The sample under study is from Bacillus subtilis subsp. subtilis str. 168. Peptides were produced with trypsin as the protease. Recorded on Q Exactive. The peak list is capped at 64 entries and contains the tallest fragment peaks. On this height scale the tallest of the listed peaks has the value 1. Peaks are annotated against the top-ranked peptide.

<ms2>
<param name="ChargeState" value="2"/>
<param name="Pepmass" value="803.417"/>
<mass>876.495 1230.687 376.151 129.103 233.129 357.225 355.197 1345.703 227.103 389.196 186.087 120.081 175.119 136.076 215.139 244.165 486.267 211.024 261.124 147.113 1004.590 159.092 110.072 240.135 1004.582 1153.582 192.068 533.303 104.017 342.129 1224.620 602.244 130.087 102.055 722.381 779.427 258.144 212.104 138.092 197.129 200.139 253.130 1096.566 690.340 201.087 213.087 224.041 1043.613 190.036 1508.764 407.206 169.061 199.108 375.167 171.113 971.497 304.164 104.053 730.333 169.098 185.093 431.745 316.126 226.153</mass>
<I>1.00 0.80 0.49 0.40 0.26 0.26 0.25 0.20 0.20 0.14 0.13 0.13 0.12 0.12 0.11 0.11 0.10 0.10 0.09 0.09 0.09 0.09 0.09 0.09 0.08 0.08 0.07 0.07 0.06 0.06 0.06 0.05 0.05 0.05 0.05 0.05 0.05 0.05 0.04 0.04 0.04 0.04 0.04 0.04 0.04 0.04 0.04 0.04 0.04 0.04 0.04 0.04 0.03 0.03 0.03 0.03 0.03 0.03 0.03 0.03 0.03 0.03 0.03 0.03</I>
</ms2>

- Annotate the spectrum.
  {"876.495": "y(8)", "1230.687": "y(11)", "376.151": "b(3)", "233.129": "a(2)", "355.197": "internal PEK", "1345.703": "y(12)", "227.103": "internal PE", "120.081": "imm(F)", "175.119": "y(1)", "136.076": "imm(Y)", "261.124": "b(2)", "1004.590": "y(9)", "240.135": "internal EK-H2O", "533.303": "y(5)", "342.129": "internal DPE", "602.244": "b(5)", "102.055": "imm(E)", "258.144": "internal EK", "213.087": "internal DP", "1508.764": "y(13)", "199.108": "internal PE-CO", "171.113": "internal GI", "730.333": "b(6)", "185.093": "internal DP-CO", "226.153": "internal KP"}

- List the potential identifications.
  1. PYDPEKPFVTSGIR (99%)

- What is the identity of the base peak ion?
  m/z 876.495 is y(8): the last 8 residues (PFVTSGIR), charge 1+.

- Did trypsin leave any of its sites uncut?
  No, none.

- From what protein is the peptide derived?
  Serine hydroxymethyltransferase (glyA, P39148), residues 344 to 357.